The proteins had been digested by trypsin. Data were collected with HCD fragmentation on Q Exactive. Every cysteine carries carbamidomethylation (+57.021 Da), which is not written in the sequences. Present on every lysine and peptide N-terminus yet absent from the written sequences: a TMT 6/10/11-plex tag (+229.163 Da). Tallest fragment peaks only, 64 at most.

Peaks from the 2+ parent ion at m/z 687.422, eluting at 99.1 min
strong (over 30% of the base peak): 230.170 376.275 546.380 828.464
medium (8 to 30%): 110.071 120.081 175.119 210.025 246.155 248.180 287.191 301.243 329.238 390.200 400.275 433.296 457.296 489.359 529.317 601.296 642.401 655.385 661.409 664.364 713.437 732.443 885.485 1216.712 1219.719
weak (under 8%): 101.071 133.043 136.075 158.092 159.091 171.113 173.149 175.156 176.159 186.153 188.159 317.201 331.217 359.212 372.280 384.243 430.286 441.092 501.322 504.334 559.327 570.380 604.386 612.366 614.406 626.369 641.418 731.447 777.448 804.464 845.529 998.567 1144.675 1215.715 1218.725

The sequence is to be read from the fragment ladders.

Precursor m/z 687.422 at 2+ works out to 1372.829 Da neutral mass.

y ions read from the C-terminal end; the starting point is water plus a proton (19.018):
y1 376.275: +357.257 = K(+229.16)
y2 489.359: +113.084 = L/I
y3 604.386: +115.027 = D
y5 804.464: +200.078 = a gap (could be A + E, in either order)
How far from the last y ion to MH+? 569.37 = an unresolved gap

b series | from N-terminus | start H+ (1.007):
b1 329.238: +328.231 = V with the terminal +229.16
b2 457.296: +128.058 = Q
b3 570.380: +113.084 = L/I
b4 641.418: +71.038 = A
b6 885.485: +244.067 = a gap (could be D + E, in either order)
b7 998.567: +113.082 = L/I
Gap from the last b ion to MH+ - H2O: 357.26 = K(+229.16)

The complement of y 604.386 lies 129.04 from b 641.418: E

VQLAEDLK is the matched peptide, and its calculated mass is 1372.833 Da. The steps do not tell L from I, so the letters chosen there are not shown by the ladders.

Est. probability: 0.99
Fragment assignments: [(101.071, "Q immonium"), (230.170, "intact tag"), (301.243, "a1+"), (329.238, "b1+"), (376.275, "y1+"), (457.296, "b2+"), (489.359, "y2+"), (570.380, "b3+"), (604.386, "y3+"), (641.418, "b4+"), (804.464, "y5+"), (885.485, "b6+"), (998.567, "b7+")]